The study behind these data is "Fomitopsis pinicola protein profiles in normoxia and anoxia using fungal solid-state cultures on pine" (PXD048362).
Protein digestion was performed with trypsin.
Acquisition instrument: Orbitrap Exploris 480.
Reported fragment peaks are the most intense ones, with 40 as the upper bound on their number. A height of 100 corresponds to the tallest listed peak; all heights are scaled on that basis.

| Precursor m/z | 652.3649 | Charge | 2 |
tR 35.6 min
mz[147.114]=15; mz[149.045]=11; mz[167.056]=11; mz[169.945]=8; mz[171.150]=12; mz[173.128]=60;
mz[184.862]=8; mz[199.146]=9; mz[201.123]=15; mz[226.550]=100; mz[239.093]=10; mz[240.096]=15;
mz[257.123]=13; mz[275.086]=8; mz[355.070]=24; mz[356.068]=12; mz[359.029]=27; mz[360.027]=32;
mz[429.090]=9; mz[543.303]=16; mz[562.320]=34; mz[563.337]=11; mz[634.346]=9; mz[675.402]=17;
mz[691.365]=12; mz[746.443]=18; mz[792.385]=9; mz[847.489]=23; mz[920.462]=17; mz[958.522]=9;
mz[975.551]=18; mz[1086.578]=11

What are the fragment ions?
173.128 -> a2 | 562.320 -> y5 | 847.489 -> y8 | 746.443 -> y7 | 975.551 -> y9 | 675.402 -> y6 | 543.303 -> y10-H2O^2 | 147.114 -> y1 | 201.123 -> b2 | 1086.578 -> y10-NH3 | 958.522 -> y9-NH3

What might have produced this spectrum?
SLQQTAISTNIK
P(correct): 99%
Alternatives: -